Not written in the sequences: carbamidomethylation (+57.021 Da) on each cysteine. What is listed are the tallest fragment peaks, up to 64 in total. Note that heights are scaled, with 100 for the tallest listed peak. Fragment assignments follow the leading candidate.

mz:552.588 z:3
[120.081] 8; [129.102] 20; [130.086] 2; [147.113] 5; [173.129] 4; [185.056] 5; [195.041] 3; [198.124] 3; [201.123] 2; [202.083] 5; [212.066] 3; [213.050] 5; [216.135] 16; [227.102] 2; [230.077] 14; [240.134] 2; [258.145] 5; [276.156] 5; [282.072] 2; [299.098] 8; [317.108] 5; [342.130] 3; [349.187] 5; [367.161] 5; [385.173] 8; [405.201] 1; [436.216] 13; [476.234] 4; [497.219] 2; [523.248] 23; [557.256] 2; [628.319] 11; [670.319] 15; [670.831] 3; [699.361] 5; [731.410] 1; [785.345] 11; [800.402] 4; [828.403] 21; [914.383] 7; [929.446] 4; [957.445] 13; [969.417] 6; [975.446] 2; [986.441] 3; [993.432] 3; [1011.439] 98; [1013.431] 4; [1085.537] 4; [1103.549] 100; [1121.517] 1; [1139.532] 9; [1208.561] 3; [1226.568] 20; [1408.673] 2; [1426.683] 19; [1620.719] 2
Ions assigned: 349.187 = y3 +SSR, 436.216 = y4 +S, 523.248 = y5 +S, 670.319 = y6 +F, 785.345 = y7 +D, 914.383 = y8 +E, 1011.439 = y9 +P, 1139.532 = y10 +K, 1226.568 = y11 +S, 1426.683 = y13 +SI, 476.234 = y13+++, 230.077 = b2 +DN, 317.108 = b3 +S, 986.441 = b9, 993.432 = y9-H2O, 497.219 = y9-H2O++, 1121.517 = y10-H2O, 1208.561 = y11-H2O, 1408.673 = y13-H2O, 212.066 = b2-H2O, 213.050 = b2-NH3, 299.098 = b3-H2O, 969.417 = b9-NH3, 202.083 = a2, 173.129 = int(SI-CO), 198.124 = int(SK-H2O), 201.123 = int(SI), 216.135 = int(SK), 227.102 = int(PE), 342.130 = int(PED), 120.081 = immonium F
Suggested sequence: DNSISKPEDFSSSSR (99%)
Modifications: none
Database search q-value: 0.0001
Source protein: MICAL-like protein 1 isoform X1 (LOC113506105, A0A7E5WV98)
Protein positions: 276-290
Protein's organism: Trichoplusia ni
Order taken from the database: D1-N2, S13-R15

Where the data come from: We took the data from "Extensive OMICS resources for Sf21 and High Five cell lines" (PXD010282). The study covers Spodoptera frugiperda and Trichoplusia ni. The sample: strain: High Five; material: cells; extract: tryptic peptides, high pH reversed-phase prefractionated; method: MaxQuant Andromeda peak list, HCD FTMS. enzyme=trypsin. Fragment peaks have been charge-reduced to 1+ wherever their charge could be determined.